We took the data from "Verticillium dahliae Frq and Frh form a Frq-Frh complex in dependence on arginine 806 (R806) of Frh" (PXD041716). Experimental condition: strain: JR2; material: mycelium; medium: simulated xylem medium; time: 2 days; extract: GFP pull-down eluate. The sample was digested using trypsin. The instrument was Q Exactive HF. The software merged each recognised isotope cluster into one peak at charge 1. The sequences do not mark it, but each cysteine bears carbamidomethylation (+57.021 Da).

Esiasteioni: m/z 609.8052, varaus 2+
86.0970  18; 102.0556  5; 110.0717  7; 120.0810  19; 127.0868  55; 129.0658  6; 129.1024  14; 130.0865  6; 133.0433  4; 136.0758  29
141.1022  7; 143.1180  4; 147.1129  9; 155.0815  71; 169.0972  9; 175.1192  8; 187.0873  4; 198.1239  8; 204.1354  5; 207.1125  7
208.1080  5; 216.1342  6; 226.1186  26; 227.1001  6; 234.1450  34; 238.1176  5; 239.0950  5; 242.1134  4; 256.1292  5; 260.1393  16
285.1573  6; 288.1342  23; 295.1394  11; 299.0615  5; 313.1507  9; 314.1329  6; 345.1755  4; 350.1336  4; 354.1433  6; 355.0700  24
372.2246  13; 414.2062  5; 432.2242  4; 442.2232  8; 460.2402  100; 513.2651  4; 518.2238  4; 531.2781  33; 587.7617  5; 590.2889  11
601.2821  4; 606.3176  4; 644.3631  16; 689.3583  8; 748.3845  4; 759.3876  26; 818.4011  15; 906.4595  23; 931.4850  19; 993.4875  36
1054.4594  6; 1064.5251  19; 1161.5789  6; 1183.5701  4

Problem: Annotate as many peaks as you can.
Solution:
| m/z | ion |
|---|---|
| 86.0970 | imm. L/I |
| 102.0556 | imm. E |
| 120.0810 | imm. F |
| 127.0868 | a2 |
| 129.1024 | y1-H2O |
| 130.0865 | y1-NH3 |
| 141.1022 | int PA-CO |
| 147.1129 | y1 |
| 155.0815 | b2 |
| 169.0972 | int PA |
| 198.1239 | a3 |
| 208.1080 | b3-H2O |
| 216.1342 | y2-H2O |
| 226.1186 | b3 |
| 234.1450 | y2 |
| 238.1176 | int PAS-H2O |
| 256.1292 | int PAS |
| 285.1573 | a4 |
| 295.1394 | b4-H2O |
| 313.1507 | b4 |
| 314.1329 | int PES |
| 345.1755 | y3-H2O |
| 350.1336 | int SFD |
| 460.2402 | y4 |
| 513.2651 | y5-H2O |
| 518.2238 | int PASFD |
| 531.2781 | y5 |
| 644.3631 | y6 |
| 759.3876 | y7 |
| 906.4595 | y8 |
| 993.4875 | y9 |
| 1064.5251 | y10 |
| 1161.5789 | y11 |

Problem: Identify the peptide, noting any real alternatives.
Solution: GPASFDIAPESK
Confidence: 99%
Other contenders: nothing close

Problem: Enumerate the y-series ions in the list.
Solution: y1, y2, y4, y5, y6, y7, y8, y9, y10 and y11.